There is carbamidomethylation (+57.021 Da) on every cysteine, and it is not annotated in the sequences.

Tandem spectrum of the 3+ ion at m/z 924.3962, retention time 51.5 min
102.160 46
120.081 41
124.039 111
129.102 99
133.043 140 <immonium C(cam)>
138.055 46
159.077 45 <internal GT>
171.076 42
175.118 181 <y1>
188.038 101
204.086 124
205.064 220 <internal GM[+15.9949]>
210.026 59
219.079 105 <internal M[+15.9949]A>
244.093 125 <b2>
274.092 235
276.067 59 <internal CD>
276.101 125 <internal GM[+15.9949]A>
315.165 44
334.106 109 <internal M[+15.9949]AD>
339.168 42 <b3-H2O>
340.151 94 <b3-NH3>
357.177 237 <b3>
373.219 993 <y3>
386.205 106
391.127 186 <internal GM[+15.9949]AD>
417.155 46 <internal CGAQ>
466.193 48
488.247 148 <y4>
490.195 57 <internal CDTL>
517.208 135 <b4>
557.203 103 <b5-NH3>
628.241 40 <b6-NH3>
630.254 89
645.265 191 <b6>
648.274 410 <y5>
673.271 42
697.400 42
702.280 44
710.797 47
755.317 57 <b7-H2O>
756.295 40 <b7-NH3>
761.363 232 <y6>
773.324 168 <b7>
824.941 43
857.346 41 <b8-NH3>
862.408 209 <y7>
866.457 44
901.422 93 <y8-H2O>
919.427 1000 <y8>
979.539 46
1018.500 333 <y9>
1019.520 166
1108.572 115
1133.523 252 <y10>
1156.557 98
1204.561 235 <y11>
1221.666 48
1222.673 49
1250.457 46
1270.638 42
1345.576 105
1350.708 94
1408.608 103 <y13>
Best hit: QDLCGAQTCDTLGM[+15.9949]ADVGTICDPTR
Chance of being right: 99%
Molecular formula: C108H179N33O44S4
Calculated mass: 2770.1667 Da
Error: +0.0 ppm
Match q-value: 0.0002
Source protein: Peptidase M12B domain-containing protein (ADAMTS1, A0ABI7Y8T2)
Observed mass: 2770.167 Da

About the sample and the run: Origin (species): Felis catus. AA amyloid fibrils were extracted post-mortem from the kidney of a domestic short hair cat that died of renal failure in a shelter with high AA amyloidosis prevalence. The fibril extract was analysed by cryo-EM for structure and by LC-MS/MS to identify the fibril protein (serum amyloid A). There is a single proteomics run and no comparison groups. Digest: trypsin. Instrument = Q Exactive; fragmentation = HCD.